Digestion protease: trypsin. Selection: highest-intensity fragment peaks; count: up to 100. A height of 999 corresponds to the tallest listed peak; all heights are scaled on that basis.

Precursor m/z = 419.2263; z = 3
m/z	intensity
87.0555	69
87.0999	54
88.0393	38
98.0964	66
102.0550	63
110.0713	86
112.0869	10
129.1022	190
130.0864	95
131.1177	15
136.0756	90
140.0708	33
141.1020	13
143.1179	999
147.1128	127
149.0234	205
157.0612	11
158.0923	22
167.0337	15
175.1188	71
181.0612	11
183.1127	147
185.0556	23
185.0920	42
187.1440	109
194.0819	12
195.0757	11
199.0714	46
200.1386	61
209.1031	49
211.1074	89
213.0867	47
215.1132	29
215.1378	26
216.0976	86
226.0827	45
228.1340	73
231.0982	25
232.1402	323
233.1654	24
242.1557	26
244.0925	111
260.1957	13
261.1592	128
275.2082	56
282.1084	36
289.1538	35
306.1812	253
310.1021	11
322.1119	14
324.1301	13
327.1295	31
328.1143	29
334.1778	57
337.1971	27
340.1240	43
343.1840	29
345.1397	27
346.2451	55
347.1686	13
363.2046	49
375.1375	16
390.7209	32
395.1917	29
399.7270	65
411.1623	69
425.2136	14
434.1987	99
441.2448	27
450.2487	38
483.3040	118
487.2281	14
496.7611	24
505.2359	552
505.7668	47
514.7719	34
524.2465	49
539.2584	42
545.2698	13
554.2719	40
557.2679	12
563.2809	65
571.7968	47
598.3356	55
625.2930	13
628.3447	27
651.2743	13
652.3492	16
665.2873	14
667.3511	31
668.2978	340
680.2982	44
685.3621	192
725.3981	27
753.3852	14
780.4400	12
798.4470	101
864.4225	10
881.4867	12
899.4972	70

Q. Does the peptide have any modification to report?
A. No, none to report.

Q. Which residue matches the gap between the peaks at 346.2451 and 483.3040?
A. Measured gap 137.0589 versus residue mass 137.0589: a match to histidine (H).

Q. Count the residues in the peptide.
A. Number of residues: 11.

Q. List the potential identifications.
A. {"LNETLSDHAKK": "99%"}

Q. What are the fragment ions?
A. [(685.36, "y6"), (129.10, "y1-H2O"), (147.11, "y1"), (483.30, "y4"), (798.45, "y7"), (130.09, "y1-NH3"), (211.11, "b2-NH3"), (110.07, "Imm-H"), (228.13, "b2"), (899.50, "y8"), (411.16, "internal-SDHA"), (87.06, "Imm-N"), (563.28, "y10-NH3++"), (399.73, "y7++"), (102.06, "Imm-E"), (200.14, "a2"), (334.18, "y6-H2O++"), (275.21, "y2"), (598.34, "y5"), (346.25, "y3"), (505.77, "y9-H2O++"), (571.80, "y10++"), (340.12, "internal-SDH"), (88.04, "Imm-D"), (450.25, "y8++"), (514.77, "y9++"), (390.72, "y7-H2O++"), (667.35, "y6-H2O"), (327.13, "internal-NET-H2O"), (343.18, "y6++"), (441.24, "y8-H2O++"), (337.20, "internal-HAK"), (345.14, "internal-NET"), (242.16, "y4++"), (322.11, "internal-SDH-H2O"), (324.13, "internal-DHA"), (881.49, "y8-H2O"), (780.44, "y7-H2O")]

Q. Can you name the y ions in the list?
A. y1, y2, y3, y4, y5, y6, y7, y8, y9 and y10.